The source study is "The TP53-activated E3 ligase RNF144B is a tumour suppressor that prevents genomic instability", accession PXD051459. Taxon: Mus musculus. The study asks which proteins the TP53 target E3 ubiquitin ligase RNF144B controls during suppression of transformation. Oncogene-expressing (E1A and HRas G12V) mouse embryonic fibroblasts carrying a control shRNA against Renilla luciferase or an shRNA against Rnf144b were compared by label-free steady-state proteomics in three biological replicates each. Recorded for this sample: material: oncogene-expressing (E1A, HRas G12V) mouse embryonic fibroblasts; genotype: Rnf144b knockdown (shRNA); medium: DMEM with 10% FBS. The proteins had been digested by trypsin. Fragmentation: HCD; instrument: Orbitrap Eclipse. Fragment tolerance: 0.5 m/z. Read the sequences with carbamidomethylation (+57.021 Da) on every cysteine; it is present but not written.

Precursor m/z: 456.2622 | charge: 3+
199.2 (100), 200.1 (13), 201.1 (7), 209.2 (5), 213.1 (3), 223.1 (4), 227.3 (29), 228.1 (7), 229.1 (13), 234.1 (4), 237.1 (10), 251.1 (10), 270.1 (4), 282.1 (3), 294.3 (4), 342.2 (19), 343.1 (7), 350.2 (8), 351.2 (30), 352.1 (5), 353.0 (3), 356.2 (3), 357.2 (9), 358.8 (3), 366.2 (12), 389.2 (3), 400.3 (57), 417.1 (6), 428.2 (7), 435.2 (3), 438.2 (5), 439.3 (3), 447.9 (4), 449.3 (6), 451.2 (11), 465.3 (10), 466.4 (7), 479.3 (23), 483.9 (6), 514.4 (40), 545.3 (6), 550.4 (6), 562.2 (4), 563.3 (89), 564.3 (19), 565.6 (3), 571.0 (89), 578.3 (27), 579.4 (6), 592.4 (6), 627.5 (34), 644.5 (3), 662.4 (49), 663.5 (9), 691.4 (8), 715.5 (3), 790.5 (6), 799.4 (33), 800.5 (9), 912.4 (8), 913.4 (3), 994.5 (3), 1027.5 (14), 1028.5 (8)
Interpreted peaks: 294.3 [y2]; 351.2 [y3]; 563.3 [y5]; 662.4 [y6]; 799.4 [y7]; 400.3 [y7++]; 912.4 [y8]; 1027.5 [y9]; 514.4 [y9++]; 571.0 [y10++]; 627.5 [y11++]; 227.3 [b2]; 451.2 [b8++]; 545.3 [y5-H2O]; 209.2 [b2-H2O]; 550.4 [b5-H2O]; 199.2 [a2]; 352.1 [y3 isotope]; 564.3 [y5 isotope]; 663.5 [y6 isotope]; 800.5 [y7 isotope]; 913.4 [y8 isotope]; 1028.5 [y9 isotope]
Suggested sequence: LLIDIHVPDGFK, confident
Modified residues: none
Chemical formula: C65H103N15O17
Precursor error: -0.6 ppm
Share of listed intensity explained: 69%
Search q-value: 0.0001
Source protein: Nik-related protein kinase (Nrk, Q9R0G8)
Protein positions: 860-871
Protein's organism: Mus musculus
Observed mass: 1365.765 Da